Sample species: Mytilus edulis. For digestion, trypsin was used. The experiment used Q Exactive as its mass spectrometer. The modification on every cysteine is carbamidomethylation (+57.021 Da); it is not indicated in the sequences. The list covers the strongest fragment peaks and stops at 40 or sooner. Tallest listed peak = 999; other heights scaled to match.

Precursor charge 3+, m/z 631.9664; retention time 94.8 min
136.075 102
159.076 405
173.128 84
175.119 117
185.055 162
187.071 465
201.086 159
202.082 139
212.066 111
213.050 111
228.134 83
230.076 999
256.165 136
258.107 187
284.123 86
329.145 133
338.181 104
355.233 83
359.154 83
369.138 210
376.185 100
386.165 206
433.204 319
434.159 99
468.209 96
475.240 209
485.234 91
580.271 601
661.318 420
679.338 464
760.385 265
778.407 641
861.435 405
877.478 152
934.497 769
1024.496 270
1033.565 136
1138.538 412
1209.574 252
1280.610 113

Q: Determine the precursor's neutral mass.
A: The calculation (m/z − 1.00728) × 3 returns 1892.877 Da.

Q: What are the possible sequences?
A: DAAELNAANYTVWHYR - 99%

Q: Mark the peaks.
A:
imm(Y) 136.075
a2 159.076
y1 175.119
b2 187.071
b3 258.107
y2 338.181
b4-H2O 369.138
y3 475.240
y4 661.318
y5 760.385
y6 861.435
y7 1024.496
y8 1138.538
y9 1209.574
y10 1280.610
Apparently also in the isolation window: DNVGVVVFGNDK/2 at m/z 631.82, with b2 230.076, b3 329.145, b4 386.165, y4 433.204, b5 485.234, y5 580.271, y6 679.338, y7 778.407, y8 877.478, y9 934.497, y10 1033.565